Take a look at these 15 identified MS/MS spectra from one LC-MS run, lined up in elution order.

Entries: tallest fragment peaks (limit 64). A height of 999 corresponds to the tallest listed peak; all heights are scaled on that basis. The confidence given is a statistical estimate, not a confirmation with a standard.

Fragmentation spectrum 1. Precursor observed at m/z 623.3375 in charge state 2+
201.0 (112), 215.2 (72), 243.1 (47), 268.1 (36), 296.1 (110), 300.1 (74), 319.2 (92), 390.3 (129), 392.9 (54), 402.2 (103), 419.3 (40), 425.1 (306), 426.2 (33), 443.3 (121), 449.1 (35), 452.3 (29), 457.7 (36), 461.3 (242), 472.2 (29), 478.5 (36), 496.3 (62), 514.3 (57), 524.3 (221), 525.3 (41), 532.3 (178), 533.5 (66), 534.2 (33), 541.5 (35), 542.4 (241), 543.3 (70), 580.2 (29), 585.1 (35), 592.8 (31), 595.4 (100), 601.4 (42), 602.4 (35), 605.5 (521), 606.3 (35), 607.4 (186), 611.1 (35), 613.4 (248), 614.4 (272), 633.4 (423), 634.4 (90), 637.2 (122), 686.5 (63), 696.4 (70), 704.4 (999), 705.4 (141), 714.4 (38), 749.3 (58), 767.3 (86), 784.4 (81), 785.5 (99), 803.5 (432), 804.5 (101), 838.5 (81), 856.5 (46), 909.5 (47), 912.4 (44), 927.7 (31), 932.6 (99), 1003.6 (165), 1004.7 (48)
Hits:
1. EIAEVATAAATAK (confidence 99%)
Calculated monoisotopic mass: 1244.6612 Da; Neutral mass: 1244.660 Da
Ions assigned: y3 (319.2), y4 (390.3), y5 (461.3), y6 (532.3), y7 (633.4), y8 (704.4), y9 (803.5), y9++ (402.2), y10 (932.6), y11 (1003.6), b2 (243.1), b4 (443.3), b5 (542.4), b6 (613.4), b7 (714.4), b8 (785.5), b9 (856.5), b3-H2O (296.1), b4-H2O (425.1), b5-H2O (524.3), b6-H2O (595.4), b7-H2O (696.4), b9-H2O (838.5), b10-H2O (909.5), a2 (215.2), prec-H2O++ (614.4), b5-H2O iso1 (525.3), y6 iso1 (533.5), b5 iso1 (543.3), y7 iso1 (634.4), y8 iso1 (705.4), y9 iso1 (804.5), y11 iso1 (1004.7)

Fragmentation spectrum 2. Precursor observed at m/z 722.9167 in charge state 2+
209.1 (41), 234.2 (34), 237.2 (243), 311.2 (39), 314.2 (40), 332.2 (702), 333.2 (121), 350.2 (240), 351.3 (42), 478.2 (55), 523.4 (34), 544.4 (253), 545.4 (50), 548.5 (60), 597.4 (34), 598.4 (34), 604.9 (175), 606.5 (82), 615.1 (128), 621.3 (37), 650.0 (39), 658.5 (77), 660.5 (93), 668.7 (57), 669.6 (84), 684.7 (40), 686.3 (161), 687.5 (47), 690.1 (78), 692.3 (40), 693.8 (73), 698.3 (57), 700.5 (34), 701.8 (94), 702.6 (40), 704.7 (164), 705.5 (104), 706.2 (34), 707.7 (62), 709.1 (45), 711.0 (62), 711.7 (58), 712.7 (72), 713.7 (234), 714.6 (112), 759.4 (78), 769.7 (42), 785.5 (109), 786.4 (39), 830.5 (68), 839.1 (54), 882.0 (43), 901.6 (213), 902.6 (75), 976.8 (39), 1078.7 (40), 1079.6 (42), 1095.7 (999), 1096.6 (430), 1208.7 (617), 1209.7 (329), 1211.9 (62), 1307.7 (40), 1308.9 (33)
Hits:
1. HVLPNVVAAPNVSK (confidence 99%)
Calculated monoisotopic mass: 1443.8198 Da; Neutral mass: 1443.819 Da
Ions assigned: y2 (234.2), y6 (615.1), y7 (686.3), y8 (785.5), y11 (1095.7), y12 (1208.7), y12++ (604.9), y13 (1307.7), b2 (237.2), b3 (350.2), b6 (660.5), b7 (759.4), b8 (830.5), b9 (901.6), b12 (1211.9), b12++ (606.5), y6-NH3 (598.4), y11-NH3 (1078.7), b3-H2O (332.2), a2 (209.1), y5 or b5-NH3 (544.4), prec-H2O++ (713.7), b3 iso1 (351.3), y7 iso1 (687.5), y8 iso1 (786.4), b9 iso1 (902.6), y11 iso1 (1096.6), y12 iso1 (1209.7), y13 iso1 (1308.9)

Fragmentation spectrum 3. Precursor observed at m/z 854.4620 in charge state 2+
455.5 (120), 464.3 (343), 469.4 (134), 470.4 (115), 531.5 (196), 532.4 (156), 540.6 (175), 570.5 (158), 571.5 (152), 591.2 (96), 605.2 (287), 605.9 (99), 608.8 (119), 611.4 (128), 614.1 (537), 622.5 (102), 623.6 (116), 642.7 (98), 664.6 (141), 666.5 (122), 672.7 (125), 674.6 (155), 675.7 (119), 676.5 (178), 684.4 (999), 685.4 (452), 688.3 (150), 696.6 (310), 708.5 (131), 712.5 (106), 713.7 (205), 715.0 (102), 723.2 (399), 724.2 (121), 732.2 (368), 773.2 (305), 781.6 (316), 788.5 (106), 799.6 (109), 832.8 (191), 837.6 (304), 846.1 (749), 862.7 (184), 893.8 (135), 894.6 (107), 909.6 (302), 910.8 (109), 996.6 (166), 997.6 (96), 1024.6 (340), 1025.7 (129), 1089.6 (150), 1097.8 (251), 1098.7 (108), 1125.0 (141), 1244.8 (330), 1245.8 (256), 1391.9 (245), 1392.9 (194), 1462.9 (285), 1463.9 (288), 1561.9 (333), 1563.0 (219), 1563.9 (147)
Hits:
1. RQAITNPQSTFFAVK (confidence 99%)
Calculated monoisotopic mass: 1706.9104 Da; Neutral mass: 1706.909 Da
Ions assigned: y4 (464.3), y6 (712.5), y7 (799.6), y9 (1024.6), b4 (469.4), b5 (570.5), b6 (684.4), b7 (781.6), b8 (909.6), b9 (996.6), b10 (1097.8), b11 (1244.8), b12 (1391.9), b12++ (696.6), b13 (1462.9), b13++ (732.2), b14 (1561.9), b6-H2O (666.5), b8++ or y8-H2O++ (455.5), b6 iso1 (685.4), b8 iso1 (910.8), b9 iso1 (997.6), y9 iso1 (1025.7), b10 iso1 (1098.7), b11 iso1 (1245.8), b12 iso1 (1392.9), b13 iso1 (1463.9), b14 iso1 (1563.0)

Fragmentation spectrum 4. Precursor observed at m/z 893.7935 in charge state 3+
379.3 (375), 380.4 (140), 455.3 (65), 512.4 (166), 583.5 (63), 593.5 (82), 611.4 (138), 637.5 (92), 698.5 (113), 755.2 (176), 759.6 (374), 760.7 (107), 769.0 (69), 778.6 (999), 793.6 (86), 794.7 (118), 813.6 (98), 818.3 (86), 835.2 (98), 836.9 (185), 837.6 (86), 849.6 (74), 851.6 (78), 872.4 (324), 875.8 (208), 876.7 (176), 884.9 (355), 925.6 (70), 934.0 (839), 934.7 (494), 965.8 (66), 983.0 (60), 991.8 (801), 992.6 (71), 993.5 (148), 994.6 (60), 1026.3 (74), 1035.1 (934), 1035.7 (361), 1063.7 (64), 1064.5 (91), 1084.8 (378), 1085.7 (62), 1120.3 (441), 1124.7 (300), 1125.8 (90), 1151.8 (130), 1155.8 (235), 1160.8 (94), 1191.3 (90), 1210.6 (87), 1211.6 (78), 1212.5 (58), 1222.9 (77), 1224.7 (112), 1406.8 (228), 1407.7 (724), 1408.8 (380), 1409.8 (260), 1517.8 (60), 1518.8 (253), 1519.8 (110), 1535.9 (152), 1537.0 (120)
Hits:
1. GVAAAAAVSDPTLPPGGEGSVIGNSDNKK (confidence 90%)
Calculated monoisotopic mass: 2678.3511 Da; Neutral mass: 2678.359 Da
Ions assigned: y16++ (778.6), y17++ (835.2), y19++ (934.0), y20++ (991.8), y21++ (1035.1), y22++ (1084.8), y23++ (1120.3), y24++ (1155.8), y25++ (1191.3), y25+++ (794.7), y26+++ (818.3), b7 (512.4), b9 (698.5), b10 (813.6), b13 (1124.7), y21-H2O++ (1026.3), b8-H2O (593.5), b12-H2O (993.5), a8 (583.5), b8 or b14++ (611.4), b12-H2O iso1 (994.6), b13 iso1 (1125.8)

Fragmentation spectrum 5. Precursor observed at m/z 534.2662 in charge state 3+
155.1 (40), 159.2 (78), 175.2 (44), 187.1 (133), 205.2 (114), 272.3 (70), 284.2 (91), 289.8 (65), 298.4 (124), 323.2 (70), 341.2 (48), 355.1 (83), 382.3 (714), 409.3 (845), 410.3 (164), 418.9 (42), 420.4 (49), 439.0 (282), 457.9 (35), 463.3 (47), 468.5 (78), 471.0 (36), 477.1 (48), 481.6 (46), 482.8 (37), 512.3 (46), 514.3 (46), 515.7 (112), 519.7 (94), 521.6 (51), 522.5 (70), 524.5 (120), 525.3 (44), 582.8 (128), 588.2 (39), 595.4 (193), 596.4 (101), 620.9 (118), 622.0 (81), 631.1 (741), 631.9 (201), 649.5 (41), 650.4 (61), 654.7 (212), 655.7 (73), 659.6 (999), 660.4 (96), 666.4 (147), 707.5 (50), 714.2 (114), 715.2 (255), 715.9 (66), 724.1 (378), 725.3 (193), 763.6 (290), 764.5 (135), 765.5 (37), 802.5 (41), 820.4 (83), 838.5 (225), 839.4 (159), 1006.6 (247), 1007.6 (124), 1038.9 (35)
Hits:
1. GPEGPTGELPAWPHR (confidence 99%)
Calculated monoisotopic mass: 1599.7794 Da; Neutral mass: 1599.777 Da
Ions assigned: y1 (175.2), y3 (409.3), y3++ (205.2), y4 (595.4), y5 (666.4), y6++ (382.3), y7++ (439.0), y10++ (582.8), y11++ (631.1), y12++ (659.6), y13++ (724.1), y14+++ (515.7), b2 (155.1), b3 (284.2), b4 (341.2), b9 (838.5), b10++ (468.5), b11 (1006.6), b14++ (714.2), y12-H2O++ (650.4), b4-H2O (323.2), b9-H2O (820.4), y4++ or b7++ (298.4), y14-H2O++ or y6 (763.6), Imm-W (159.2), y4 iso1 (596.4), b11 iso1 (1007.6)

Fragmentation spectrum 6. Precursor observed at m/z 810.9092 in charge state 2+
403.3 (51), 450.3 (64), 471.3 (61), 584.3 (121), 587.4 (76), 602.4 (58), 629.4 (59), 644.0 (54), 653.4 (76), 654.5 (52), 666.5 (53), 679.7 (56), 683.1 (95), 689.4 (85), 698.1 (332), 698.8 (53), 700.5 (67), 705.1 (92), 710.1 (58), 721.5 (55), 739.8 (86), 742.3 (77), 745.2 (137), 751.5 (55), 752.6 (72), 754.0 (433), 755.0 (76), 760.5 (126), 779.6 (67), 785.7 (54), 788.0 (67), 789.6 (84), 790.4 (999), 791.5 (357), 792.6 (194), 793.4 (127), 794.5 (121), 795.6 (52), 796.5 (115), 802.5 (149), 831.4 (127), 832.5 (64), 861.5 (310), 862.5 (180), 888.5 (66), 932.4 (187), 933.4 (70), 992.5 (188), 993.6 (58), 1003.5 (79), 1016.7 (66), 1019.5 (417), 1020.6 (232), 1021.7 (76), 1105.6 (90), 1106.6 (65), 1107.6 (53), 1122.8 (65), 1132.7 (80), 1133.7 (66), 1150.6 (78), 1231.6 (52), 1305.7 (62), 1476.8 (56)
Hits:
1. AMGTQISAAPGSVGFAR (confidence 90%)
Calculated monoisotopic mass: 1619.8090 Da; Neutral mass: 1619.804 Da
Ions assigned: y4 (450.3), y8 (790.4), y9 (861.5), y10 (932.4), y11 (1019.5), y12 (1132.7), y15++ (710.1), b6 (602.4), b7 (689.4), b8 (760.5), b9 (831.4), b5-H2O (471.3), b6-H2O (584.3), b8-H2O (742.3), y8 iso1 (791.5), b9 iso1 (832.5), y9 iso1 (862.5), y10 iso1 (933.4), y11 iso1 (1020.6), y12 iso1 (1133.7)

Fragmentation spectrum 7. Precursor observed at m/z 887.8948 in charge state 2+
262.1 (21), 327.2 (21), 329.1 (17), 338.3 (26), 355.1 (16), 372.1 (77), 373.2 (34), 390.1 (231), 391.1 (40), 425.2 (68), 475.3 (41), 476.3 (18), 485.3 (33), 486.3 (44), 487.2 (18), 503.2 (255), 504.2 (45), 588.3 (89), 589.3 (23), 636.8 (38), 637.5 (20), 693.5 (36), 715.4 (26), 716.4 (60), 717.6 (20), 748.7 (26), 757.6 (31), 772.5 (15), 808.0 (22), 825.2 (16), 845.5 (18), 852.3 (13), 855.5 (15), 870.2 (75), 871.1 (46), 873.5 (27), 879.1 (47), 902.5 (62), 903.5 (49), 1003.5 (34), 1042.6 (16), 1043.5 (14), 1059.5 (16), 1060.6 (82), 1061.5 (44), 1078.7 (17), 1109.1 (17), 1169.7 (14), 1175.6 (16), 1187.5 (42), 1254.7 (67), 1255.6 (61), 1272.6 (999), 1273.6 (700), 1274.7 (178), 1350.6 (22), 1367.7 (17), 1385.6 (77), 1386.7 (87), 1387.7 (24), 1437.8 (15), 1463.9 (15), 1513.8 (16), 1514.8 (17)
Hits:
1. C(+57.02)TQLPDGTWQYSYR (confidence 99%)
Calculated monoisotopic mass: 1773.7781 Da; Neutral mass: 1773.775 Da
Ions assigned: y2 (338.3), y3 (425.2), y4 (588.3), y5 (716.4), y6 (902.5), y7 (1003.5), y8 (1060.6), y10 (1272.6), y10++ (636.8), y11 (1385.6), y11++ (693.5), y13++ (808.0), b2 (262.1), b3 (390.1), b4 (503.2), b6 (715.4), b8 (873.5), b10 (1187.5), b11 (1350.6), y10-H2O (1254.7), b3-H2O (372.1), b4-H2O (485.3), b4-NH3 (486.3), a4 (475.3), prec-H2O++ (879.1), b3 iso1 (391.1), b4-NH3 iso1 (487.2), b4 iso1 (504.2), y4 iso1 (589.3), y5 iso1 (717.6), y8 iso1 (1061.5), y10 iso1 (1273.6)

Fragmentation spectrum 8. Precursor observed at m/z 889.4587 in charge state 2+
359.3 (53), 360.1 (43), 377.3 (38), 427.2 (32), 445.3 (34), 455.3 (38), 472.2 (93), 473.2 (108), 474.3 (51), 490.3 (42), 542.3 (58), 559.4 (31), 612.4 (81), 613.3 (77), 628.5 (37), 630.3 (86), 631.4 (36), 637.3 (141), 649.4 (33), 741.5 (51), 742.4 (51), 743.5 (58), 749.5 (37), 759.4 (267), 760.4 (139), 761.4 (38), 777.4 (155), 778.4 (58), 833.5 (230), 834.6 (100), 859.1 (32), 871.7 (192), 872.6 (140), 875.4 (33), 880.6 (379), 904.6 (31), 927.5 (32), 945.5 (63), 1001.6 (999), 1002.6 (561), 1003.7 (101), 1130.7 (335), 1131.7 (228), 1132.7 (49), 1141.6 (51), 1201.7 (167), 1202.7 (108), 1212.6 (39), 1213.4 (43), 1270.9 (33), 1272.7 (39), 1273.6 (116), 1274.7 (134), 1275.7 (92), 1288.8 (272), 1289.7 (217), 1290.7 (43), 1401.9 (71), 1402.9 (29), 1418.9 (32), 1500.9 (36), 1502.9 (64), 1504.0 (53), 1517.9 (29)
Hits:
1. QFTISAEPAPVYNVNK (confidence 99%)
Calculated monoisotopic mass: 1776.9046 Da; Neutral mass: 1776.903 Da
Ions assigned: y4 (474.3), y5 (637.3), y7 (833.5), y8 (904.6), y9 (1001.6), y10 (1130.7), y11 (1201.7), y12 (1288.8), y14 (1502.9), b3 (377.3), b4 (490.3), b7 (777.4), b9 (945.5), b11 (1141.6), b13 (1418.9), b14 (1517.9), y12-H2O (1270.9), b3-H2O (359.3), b4-H2O (472.2), b4-NH3 (473.2), b5-H2O (559.4), b6-H2O (630.3), b7-H2O (759.4), b9-H2O (927.5), b14-NH3 (1500.9), a7 (749.5), prec-H2O++ (880.6), b7 iso1 (778.4), y7 iso1 (834.6), y9 iso1 (1002.6), y10 iso1 (1131.7), y11 iso1 (1202.7), y12 iso1 (1289.7), y14 iso1 (1504.0)

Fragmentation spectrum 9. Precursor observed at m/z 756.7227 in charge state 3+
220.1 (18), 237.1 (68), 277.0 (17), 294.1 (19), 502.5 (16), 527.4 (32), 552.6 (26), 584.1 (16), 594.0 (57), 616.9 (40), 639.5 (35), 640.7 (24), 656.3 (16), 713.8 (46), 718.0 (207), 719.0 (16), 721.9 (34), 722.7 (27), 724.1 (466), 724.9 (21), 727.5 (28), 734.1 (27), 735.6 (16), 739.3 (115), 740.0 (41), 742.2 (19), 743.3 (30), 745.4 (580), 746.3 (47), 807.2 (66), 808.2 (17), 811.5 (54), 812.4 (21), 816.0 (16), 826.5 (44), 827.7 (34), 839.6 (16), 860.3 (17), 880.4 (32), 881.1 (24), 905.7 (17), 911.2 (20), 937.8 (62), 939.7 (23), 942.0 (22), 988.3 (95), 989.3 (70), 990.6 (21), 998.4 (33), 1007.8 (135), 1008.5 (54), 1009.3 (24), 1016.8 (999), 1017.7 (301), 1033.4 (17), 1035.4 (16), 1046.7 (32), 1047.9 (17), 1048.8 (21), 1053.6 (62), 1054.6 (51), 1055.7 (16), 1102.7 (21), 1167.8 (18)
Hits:
1. VHGTNFGIYLINQGDHEVVR (confidence 99%)
Calculated monoisotopic mass: 2267.1447 Da; Neutral mass: 2267.146 Da
Ions assigned: y5 (639.5), y7 (811.5), y9 (1053.6), y9++ (527.4), y12++ (721.9), y16++ (937.8), y17++ (988.3), y18++ (1016.8), y19+++ (724.1), b2 (237.1), b8 (826.5), b10 (1102.7), y18-H2O++ (1007.8), y19-H2O+++ or y19-NH3+++ (718.0), y7 iso1 (812.4), y9 iso1 (1054.6)

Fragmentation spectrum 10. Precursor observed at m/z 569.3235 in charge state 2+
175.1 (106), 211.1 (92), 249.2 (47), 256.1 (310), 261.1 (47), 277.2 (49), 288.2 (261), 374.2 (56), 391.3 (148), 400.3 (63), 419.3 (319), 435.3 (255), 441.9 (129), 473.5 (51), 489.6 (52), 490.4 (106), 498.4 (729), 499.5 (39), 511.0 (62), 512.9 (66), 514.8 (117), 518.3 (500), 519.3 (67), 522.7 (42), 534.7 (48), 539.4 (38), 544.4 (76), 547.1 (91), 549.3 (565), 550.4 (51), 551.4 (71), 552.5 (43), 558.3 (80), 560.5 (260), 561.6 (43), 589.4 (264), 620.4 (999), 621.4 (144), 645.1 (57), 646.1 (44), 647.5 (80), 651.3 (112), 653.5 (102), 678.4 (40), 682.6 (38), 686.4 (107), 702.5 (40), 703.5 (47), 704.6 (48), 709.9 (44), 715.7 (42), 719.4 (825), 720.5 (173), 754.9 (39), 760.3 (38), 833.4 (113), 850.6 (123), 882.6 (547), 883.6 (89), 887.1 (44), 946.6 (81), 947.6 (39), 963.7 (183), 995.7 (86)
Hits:
1. AALYVANFIR (confidence 99%)
Calculated monoisotopic mass: 1136.6342 Da; Neutral mass: 1136.632 Da
Ions assigned: y1 (175.1), y2 (288.2), y3 (435.3), y4 (549.3), y5 (620.4), y6 (719.4), y7 (882.6), y7++ (441.9), y8 (995.7), y8++ (498.4), b3 (256.1), b4 (419.3), b5 (518.3), b6 (589.4), b7 (703.5), b8 (850.6), b9 (963.7), b7-NH3 (686.4), b8-NH3 (833.4), b9-NH3 (946.6), a4 (391.3), prec-H2O++ (560.5), b5 iso1 (519.3), y4 iso1 (550.4), y5 iso1 (621.4), y6 iso1 (720.5), y7 iso1 (883.6), b9-NH3 iso1 (947.6)

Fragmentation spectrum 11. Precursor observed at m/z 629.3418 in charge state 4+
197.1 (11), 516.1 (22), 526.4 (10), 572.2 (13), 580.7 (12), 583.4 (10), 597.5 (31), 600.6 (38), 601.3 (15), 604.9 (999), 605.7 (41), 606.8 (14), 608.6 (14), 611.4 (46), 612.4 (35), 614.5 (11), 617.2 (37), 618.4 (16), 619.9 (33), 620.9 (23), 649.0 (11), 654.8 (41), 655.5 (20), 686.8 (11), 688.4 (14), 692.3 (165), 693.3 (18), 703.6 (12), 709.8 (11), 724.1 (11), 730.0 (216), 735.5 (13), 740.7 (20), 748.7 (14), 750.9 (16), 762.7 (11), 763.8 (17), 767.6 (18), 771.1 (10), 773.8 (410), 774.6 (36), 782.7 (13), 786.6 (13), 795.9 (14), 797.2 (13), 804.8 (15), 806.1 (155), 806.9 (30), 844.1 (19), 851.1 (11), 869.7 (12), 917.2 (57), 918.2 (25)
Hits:
1. VPMLLKPQQGGQQYFNHFLIR (confidence 90%)
Calculated monoisotopic mass: 2513.3366 Da; Neutral mass: 2513.338 Da
Ions assigned: y12++ (740.7), y15++ (917.2), y17+++ (692.3), y18+++ (730.0), y19+++ (773.8), y20+++ (806.1)

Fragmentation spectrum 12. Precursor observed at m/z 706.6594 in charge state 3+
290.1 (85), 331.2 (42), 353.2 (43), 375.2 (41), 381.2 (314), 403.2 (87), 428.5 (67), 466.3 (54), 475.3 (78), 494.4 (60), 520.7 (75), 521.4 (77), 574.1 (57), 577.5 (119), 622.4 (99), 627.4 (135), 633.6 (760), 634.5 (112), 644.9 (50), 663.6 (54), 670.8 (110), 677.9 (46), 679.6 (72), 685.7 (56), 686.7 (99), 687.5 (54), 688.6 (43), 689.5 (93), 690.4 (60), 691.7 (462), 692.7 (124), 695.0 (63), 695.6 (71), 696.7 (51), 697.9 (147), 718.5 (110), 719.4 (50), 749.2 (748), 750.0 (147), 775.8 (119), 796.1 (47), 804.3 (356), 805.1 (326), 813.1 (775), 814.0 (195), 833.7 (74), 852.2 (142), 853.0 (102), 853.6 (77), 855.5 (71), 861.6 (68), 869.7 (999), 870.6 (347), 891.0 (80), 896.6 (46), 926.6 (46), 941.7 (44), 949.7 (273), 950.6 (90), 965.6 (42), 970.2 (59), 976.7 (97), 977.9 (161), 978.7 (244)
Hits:
1. YGC(+57.02)LQDDLINAHGWWNR (confidence 99%)
Calculated monoisotopic mass: 2116.9537 Da; Neutral mass: 2116.956 Da
Ions assigned: y3 (475.3), y5 (718.5), y6 (855.5), y7 (926.6), y9++ (577.5), y11++ (691.7), y12++ (749.2), y13++ (813.1), y14++ (869.7), y15++ (949.7), y16++ (977.9), b3 (381.2), b4 (494.4), b5 (622.4), b7 (852.2), b8 (965.6), a3 (353.2), y15+++ or y10++ (633.6), y5 iso1 (719.4)

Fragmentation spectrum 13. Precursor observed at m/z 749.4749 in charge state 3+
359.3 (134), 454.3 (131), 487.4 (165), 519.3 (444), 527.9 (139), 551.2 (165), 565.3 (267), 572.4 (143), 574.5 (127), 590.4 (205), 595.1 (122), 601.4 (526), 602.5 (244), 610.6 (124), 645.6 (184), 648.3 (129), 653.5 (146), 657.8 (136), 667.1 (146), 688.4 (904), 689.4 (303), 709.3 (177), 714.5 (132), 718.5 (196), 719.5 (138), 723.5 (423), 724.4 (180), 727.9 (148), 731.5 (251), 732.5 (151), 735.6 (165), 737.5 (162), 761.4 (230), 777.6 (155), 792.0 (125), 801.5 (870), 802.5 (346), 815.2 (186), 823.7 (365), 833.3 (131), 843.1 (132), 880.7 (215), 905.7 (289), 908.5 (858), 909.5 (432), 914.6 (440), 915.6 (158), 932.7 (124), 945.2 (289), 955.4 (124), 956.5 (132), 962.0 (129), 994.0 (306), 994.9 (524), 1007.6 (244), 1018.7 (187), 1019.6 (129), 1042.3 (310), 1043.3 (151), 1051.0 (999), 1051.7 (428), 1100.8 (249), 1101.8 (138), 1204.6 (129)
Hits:
1. VLKLPLLQLQWLLSNQVLK (confidence 90%)
Calculated monoisotopic mass: 2245.3926 Da; Neutral mass: 2245.403 Da
Ions assigned: y3 (359.3), y4 (487.4), y5 (601.4), y6 (688.4), y7 (801.5), y8 (914.6), y9 (1100.8), y9++ (551.2), y12++ (735.6), y13++ (792.0), b7 (777.6), b8 (905.7), b9 (1018.7), b11++ (667.1), b12++ (723.5), b14++ (823.7), b15++ (880.7), b17++ (994.0), b18++ (1051.0), b12-H2O++ (714.5), y5 iso1 (602.5), y6 iso1 (689.4), y7 iso1 (802.5), y8 iso1 (915.6), b9 iso1 (1019.6), y9 iso1 (1101.8)

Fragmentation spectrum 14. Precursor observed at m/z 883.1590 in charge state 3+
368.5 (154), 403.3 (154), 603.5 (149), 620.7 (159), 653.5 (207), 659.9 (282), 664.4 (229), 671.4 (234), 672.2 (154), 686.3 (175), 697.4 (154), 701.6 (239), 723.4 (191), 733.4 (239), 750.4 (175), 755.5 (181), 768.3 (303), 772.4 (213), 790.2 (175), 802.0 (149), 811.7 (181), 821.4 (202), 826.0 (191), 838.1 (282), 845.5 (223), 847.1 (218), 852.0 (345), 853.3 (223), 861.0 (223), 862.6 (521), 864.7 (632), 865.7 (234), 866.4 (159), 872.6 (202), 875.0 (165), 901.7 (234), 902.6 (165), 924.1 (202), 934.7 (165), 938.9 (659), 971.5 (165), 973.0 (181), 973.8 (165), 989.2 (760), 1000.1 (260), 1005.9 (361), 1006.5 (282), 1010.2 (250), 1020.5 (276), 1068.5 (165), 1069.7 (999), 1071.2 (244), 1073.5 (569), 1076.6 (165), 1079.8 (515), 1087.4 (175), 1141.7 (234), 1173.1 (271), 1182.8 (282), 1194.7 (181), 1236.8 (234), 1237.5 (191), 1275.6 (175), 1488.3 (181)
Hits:
1. SASLQAITPNQQLLLPALNALWER (confidence 90%)
Calculated monoisotopic mass: 2646.4493 Da; Neutral mass: 2646.455 Da
Ions assigned: y4 (603.5), y7 (901.7), y9 (1069.7), y10 (1182.8), y16++ (938.9), y17++ (989.2), b7 (671.4), b8 (772.4), b12++ (620.7), b14++ (733.4), b15++ (790.2), b21++ (1079.8), b22++ (1173.1), b23++ (1237.5), b7-H2O (653.5), b8-NH3 (755.5), y7 iso1 (902.6)

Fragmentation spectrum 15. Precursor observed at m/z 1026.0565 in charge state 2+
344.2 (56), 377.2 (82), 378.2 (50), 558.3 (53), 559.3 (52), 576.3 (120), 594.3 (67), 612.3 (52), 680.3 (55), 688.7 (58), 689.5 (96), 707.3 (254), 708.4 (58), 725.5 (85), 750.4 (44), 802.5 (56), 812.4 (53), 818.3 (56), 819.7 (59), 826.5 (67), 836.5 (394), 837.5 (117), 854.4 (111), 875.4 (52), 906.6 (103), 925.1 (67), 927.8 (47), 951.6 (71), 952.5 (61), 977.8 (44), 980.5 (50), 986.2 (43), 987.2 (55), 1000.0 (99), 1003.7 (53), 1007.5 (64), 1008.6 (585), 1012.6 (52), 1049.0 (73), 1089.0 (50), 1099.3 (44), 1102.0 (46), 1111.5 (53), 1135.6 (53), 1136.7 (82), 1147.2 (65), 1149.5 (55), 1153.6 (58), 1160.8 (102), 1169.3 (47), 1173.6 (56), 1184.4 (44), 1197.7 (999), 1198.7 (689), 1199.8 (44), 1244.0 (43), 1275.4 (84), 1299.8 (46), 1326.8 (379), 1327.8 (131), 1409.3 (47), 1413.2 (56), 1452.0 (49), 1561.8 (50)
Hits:
1. SYLFTIEPPPTAWFILR (confidence 90%)
Calculated monoisotopic mass: 2050.0928 Da; Neutral mass: 2050.098 Da
Ions assigned: y7 (906.6), y8 (1003.7), y10 (1197.7), y11 (1326.8), b5 (612.3), b6 (725.5), b7 (854.4), b8 (951.6), b5-H2O (594.3), b6-H2O (707.3), b7-H2O (836.5), b12-H2O (1299.8), a7 (826.5), b7-H2O iso1 (837.5), y10 iso1 (1198.7), y11 iso1 (1327.8)

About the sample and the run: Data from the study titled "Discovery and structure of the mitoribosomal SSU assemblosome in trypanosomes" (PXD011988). Sampled organism(s): Trypanosoma brucei brucei TREU927. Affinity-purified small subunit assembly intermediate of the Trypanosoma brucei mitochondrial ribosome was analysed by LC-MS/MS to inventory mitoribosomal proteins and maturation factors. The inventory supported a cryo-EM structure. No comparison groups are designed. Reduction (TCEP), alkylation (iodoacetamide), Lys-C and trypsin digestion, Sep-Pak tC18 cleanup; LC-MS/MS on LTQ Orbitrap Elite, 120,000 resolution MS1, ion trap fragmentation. Recorded for this sample: strain: TREU927; material: affinity-purified mitoribosomal small subunit assembly intermediate. Enzyme: trypsin. Tandem mass spectra were obtained on LTQ Orbitrap Elite. Low-resolution MS/MS; allow 0.5 m/z on fragment masses.